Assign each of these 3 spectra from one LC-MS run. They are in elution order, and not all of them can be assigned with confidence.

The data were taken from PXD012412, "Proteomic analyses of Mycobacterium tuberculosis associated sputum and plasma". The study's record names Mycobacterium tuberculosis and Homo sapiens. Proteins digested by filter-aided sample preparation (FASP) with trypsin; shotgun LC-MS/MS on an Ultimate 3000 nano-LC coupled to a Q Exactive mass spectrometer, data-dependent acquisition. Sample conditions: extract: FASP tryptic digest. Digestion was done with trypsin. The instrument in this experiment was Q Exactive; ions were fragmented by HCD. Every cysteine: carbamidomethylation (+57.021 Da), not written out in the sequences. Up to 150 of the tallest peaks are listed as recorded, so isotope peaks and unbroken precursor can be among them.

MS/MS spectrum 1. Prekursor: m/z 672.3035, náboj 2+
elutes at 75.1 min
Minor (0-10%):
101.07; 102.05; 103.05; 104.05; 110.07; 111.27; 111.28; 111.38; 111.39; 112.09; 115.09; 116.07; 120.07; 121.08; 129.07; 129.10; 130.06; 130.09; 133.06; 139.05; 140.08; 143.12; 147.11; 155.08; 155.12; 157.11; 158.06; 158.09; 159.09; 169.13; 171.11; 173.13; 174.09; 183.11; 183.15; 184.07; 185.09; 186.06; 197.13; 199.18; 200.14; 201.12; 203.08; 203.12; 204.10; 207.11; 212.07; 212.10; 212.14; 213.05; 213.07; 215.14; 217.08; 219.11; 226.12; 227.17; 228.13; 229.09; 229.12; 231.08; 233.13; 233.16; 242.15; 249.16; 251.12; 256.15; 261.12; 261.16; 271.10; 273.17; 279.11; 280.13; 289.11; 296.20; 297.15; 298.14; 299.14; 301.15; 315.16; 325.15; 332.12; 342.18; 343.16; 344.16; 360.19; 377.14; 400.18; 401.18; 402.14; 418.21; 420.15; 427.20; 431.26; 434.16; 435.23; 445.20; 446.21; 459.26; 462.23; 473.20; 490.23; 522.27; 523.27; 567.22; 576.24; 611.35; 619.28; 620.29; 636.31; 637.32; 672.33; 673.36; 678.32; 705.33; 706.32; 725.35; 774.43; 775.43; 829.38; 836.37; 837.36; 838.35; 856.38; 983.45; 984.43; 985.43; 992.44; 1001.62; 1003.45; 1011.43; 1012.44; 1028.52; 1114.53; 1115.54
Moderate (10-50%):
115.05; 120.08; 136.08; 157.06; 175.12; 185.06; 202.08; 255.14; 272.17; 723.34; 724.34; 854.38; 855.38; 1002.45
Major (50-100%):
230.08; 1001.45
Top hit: NN[Deamidated]IFMSNSYPR [60%]; or N[Deamidated]NIFMSNSYPR [35%]
The fragments leave the site open.
Observed mass: 1342.592 Da
Explained peaks for the leading candidate:
- 230.08: b2
- 1001.45: y8
- 854.38: y7
- 1002.45: y8 13C
- 723.34: y6
- 120.08: imm. F
- 855.38: y7 13C
- 255.14: y2-17
- 272.17: y2
- 175.12: y1
- 136.08: imm. Y
- 724.34: y6 13C
- 202.08: a2
- 343.16: b3
- 315.16: a3
- 231.08: b2 13C
- 636.31: y5
- 212.07: b2-18
- 1114.53: y9
- 233.16: int. IF-28
- 1003.45: y8 13C2
- 522.27: y4
- 1115.54: y9 13C
- 435.23: y3
- 856.38: y7 13C2
- 261.16: int. IF
- 251.12: int. FM-28
- 837.36: y7-17
- 121.08: imm. F 13C
- 158.09: y1-17
- 462.23: a4
- 984.43: y8-17
- 271.10: int. SNS-18
- 418.21: y3-17
- 325.15: b3-18
- 289.11: int. SNS
- 836.37: y7-18
- 256.15: y2-17 13C
- 985.43: y8-17 13C
- 706.32: y6-17
- 112.09: imm. R-17
- 104.05: imm. M
- 201.12: int. N[Deamidated]I-28
- 261.12: int. YP
- 229.12: int. N[Deamidated]I
- 279.11: int. FM
- 213.05: b2-17
- 523.27: y4 13C
- 705.33: y6-18
- 420.15: int. MSNS
- 619.28: y5-17
- 490.23: b4
- 344.16: b3 13C
- 273.17: y2 13C
- 203.08: a2 13C
- 157.11: y1-18
- 473.20: b4-17
- 233.13: int. YP-28

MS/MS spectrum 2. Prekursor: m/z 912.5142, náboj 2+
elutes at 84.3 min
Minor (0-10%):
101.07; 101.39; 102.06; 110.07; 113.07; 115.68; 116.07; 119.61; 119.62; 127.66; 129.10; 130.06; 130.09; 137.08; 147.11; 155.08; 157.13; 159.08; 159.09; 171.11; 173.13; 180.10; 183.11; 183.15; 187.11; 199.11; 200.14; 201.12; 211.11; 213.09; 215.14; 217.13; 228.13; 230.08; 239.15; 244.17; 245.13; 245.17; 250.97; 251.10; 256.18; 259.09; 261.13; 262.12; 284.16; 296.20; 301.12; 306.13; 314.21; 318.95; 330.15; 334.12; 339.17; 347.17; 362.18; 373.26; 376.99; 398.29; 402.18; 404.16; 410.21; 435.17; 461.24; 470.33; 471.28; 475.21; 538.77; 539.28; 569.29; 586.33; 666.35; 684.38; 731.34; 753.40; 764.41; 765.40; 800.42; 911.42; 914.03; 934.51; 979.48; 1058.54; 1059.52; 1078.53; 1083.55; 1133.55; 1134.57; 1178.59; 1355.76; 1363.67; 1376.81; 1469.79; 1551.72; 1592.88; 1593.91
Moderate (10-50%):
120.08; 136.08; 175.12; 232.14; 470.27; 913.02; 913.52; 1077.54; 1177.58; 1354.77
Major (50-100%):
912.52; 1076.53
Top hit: VRVN[Deamidated]GVLTALPVSVADGR [45%]
Observed mass: 1823.014 Da
Explained peaks:
- 912.52: prec^2
- 470.27: b4
- 913.02: prec^2 13C
- 232.14: y2
- 1354.77: y14
- 175.12: y1
- 913.52: prec^2 13C2
- 1355.76: y14 13C
- 296.20: int. VLT-18
- 239.15: b2-17
- 471.28: b4 13C
- 1592.88: b16
- 1469.79: y15
- 256.18: b2
- 314.21: int. VLT
- 569.29: int. PVSVAD
- 284.16: int. PVS
- 800.42: y8
- 347.17: y3
- 330.15: y3-17

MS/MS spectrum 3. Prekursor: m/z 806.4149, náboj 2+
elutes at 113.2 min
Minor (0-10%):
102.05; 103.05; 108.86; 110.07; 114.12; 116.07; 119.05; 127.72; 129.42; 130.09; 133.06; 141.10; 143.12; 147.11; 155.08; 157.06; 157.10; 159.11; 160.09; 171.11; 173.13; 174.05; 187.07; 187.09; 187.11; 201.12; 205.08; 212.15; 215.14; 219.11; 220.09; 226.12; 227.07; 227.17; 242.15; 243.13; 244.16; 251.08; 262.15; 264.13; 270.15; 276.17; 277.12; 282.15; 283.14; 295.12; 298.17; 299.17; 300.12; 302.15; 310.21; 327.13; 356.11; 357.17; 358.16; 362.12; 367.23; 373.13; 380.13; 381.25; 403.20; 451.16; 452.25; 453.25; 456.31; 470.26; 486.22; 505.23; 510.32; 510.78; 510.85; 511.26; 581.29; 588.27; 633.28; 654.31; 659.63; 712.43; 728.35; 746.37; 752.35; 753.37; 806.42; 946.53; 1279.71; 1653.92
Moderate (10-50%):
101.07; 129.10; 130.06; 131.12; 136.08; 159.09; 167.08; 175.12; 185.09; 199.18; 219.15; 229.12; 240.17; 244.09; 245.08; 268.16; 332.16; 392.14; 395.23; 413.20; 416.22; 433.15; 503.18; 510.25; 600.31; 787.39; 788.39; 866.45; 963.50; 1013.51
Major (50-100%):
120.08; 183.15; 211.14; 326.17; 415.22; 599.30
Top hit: LLQDEFPGIPSPLDA [70%]
Observed mass: 1610.815 Da
Explained peaks:
- 415.22: y4
- 120.08: imm. F
- 326.17: int. PLD
- 599.30: b5
- 866.45: y9
- 510.25: int. PSPLD
- 268.16: int. PGI
- 395.23: int. IPSP
- 101.07: imm. Q
- 392.14: int. DEF
- 416.22: y4 13C
- 413.20: int. SPLD
- 600.31: b5 13C
- 1013.51: b9
- 199.18: a2
- 452.25: b4-18
- 205.08: y2
- 264.13: int. PSP-18
- 581.29: b5-18
- 298.17: int. IPS
- 486.22: int. LQDE
- 102.05: imm. E
- 357.17: int. LQD
- 282.15: int. PSP
- 187.07: y2-18
- 373.13: int. QDE
- 470.26: b4
- 746.37: b6
- 728.35: b6-18
- 227.17: b2